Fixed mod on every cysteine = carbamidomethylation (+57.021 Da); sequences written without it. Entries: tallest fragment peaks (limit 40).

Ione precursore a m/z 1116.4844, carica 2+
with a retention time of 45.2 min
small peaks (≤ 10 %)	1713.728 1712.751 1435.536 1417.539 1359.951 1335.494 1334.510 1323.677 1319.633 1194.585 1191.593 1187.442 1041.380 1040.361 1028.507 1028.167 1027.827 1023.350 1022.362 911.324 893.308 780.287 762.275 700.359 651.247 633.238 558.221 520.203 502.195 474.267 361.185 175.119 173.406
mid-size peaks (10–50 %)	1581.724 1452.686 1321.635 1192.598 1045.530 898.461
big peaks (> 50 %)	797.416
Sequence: EFDQMEMEFFTPPELADR
Probability correct: 99%
PTMs: none
Precursor mass error: -0.4 ppm
Share of listed intensity explained: 85%
Bond coverage: 12 of 17
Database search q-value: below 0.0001
From protein: Glycine--tRNA ligase (glyQS, A0A0D8FUN0)
Species: Ferrimicrobium acidiphilum
Observed mass: 2230.954 Da
Peak assignments:
y1: 175.12
y3: 361.19
y4: 474.27
y6: 700.36
y7: 797.42
y8: 898.46
y9: 1045.53
y10: 1192.60
y11: 1321.64
y12: 1452.69
y13: 1581.72
y14: 1712.75
b4: 520.20
b5: 651.25
b6: 780.29
b7: 911.32
b8: 1040.36
b9: 1187.44
b10: 1334.51
b11: 1435.54
y9-NH3: 1028.51
b4-H2O: 502.20
b5-H2O: 633.24
b6-H2O: 762.28
b7-H2O: 893.31
b8-H2O: 1022.36
b8-NH3: 1023.35
b11-H2O: 1417.54

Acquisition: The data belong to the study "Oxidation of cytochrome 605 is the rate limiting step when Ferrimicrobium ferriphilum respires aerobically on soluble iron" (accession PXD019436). The sample comes from Ferrimicrobium acidiphilum DSM 19497. Experimental condition: strain: DSM 19497; material: cells. The peptides result from digestion with trypsin. Instrument = Orbitrap Fusion; fragmentation = HCD.